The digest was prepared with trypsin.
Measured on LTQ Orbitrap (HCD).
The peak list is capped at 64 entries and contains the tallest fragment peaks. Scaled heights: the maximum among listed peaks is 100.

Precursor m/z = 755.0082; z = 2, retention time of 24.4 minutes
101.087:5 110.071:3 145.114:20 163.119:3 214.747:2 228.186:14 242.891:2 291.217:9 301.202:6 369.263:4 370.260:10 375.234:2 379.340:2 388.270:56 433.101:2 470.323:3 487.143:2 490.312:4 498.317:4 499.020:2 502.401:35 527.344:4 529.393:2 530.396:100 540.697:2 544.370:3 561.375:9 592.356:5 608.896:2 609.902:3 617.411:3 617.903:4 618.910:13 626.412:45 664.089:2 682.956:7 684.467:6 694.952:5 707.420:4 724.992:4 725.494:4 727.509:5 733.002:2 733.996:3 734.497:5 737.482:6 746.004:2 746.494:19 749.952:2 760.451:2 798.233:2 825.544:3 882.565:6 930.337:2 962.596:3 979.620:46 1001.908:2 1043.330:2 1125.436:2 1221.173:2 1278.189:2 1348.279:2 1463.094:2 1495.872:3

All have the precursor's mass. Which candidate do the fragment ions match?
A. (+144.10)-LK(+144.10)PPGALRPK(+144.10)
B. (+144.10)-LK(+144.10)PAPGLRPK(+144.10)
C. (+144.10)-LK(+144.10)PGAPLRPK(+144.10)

The answer is C.

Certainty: almost certain
Peak annotations: {"291.217": "y1", "388.270": "y2", "544.370": "y3", "825.544": "y6", "882.565": "y7", "979.620": "y8", "490.312": "y8(2+)", "626.412": "y9(2+)", "530.396": "b2", "684.467": "b4", "561.375": "b8(2+)", "609.902": "b9(2+)", "370.260": "y2-H2O", "527.344": "y3-NH3", "962.596": "y8-NH3", "617.903": "y9-NH3(2+)", "502.401": "a2", "746.004": "precursor-H2O(2+)", "746.494": "precursor-NH3(2+)", "498.317": "int(K(+144.10)PGA)", "592.356": "int(PGAPLR)"}